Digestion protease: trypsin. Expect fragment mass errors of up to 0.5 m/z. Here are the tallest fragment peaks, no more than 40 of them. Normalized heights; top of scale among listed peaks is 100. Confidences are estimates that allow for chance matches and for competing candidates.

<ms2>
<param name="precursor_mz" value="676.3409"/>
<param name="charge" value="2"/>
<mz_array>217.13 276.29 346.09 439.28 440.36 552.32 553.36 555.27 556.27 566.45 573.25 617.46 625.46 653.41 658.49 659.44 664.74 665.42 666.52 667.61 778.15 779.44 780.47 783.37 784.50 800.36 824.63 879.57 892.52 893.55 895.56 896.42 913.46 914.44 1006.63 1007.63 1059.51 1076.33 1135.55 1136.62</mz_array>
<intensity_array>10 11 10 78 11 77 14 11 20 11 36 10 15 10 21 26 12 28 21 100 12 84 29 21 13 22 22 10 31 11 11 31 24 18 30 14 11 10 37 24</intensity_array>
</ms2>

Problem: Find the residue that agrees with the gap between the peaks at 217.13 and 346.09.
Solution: The peaks are 128.96 apart, matching glutamate (E) with residue mass 129.04.

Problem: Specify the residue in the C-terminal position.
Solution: The residue is lysine (K).

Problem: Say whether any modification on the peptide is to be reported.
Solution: No modifications to list.

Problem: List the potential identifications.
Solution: TDENLNILYEK 0.99

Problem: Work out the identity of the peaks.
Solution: 667.61 = prec-H2O++, 779.44 = y_6+, 439.28 = y_3+, 552.32 = y_4+, 1135.55 = y_9+, 573.25 = b_5+, 892.52 = y_7+, 896.42 = b_8-NH3+, 1006.63 = y_8+, 780.47 = y_6+ isotope, 665.42 = y_5+, 913.46 = b_8+, 1136.62 = y_9+ isotope, 800.36 = b_7+, 783.37 = b_7-NH3+, 556.27 = b_5-NH3+, 1007.63 = y_8+ isotope, 553.36 = y_4+ isotope, 784.50 = b_7-NH3+ isotope, 440.36 = y_3+ isotope, 893.55 = y_7+ isotope, 1059.51 = b_9-NH3+, 276.29 = y_2+, 555.27 = b_5-H2O+, 346.09 = b_3+, 217.13 = b_2+

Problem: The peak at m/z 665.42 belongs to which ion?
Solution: The ion observed at m/z 665.42 is y_5+. It represents the last 5 residues (ILYEK), charge 1+.

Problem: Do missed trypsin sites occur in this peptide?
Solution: Missed sites: 0.

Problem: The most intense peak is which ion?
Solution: That peak, m/z 667.61, is prec-H2O++: the whole peptide after loss of water.